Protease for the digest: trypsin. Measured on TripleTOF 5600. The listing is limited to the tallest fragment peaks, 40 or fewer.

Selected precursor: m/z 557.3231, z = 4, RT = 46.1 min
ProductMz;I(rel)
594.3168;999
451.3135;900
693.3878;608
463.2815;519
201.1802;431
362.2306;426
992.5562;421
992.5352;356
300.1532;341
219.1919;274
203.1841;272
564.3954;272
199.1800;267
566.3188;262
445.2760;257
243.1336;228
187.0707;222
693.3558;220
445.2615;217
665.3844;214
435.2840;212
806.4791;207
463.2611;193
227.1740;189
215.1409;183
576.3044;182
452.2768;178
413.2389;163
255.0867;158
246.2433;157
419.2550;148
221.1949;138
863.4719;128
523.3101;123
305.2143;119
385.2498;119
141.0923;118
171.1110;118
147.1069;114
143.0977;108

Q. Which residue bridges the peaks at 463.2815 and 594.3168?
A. Delta = 131.0353; match: methionine (M) (residue mass 131.0405).

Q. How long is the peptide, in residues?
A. A total of 15 residues.

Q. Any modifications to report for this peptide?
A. Yes. What should be reported: an iTRAQ 8-plex tag on the N-terminus and an iTRAQ 8-plex tag on K15.

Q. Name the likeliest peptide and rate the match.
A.
#1 (itraq8)-GTMVLGEILLESDLK(itraq8) 99%

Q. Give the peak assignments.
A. 594.3168 [b3] | 451.3135 [y1] | 693.3878 [b4] | 463.2815 [b2] | 362.2306 [b1] | 992.5352 [b7] | 300.1532 [internal-LGE] | 564.3954 [y2] | 199.1800 [internal-IL-CO] | 566.3188 [a3] | 445.2760 [b2-H2O] | 243.1336 [internal-EI] | 187.0707 [internal-GE] | 435.2840 [a2] | 806.4791 [b5] | 227.1740 [internal-IL] | 576.3044 [b3-H2O] | 413.2389 [internal-LGEI] | 171.1110 [internal-LG]

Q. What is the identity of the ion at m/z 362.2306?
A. Peak m/z 362.2306 -> b1: the first residue (G), charge 1+.

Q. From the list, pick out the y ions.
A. y1 and y2.

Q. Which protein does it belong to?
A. peptidylprolyl isomerase (TEU_09480, A0A097QVP8), residues 204 to 218.

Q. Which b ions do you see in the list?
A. b1, b2, b3, b4, b5 and b7.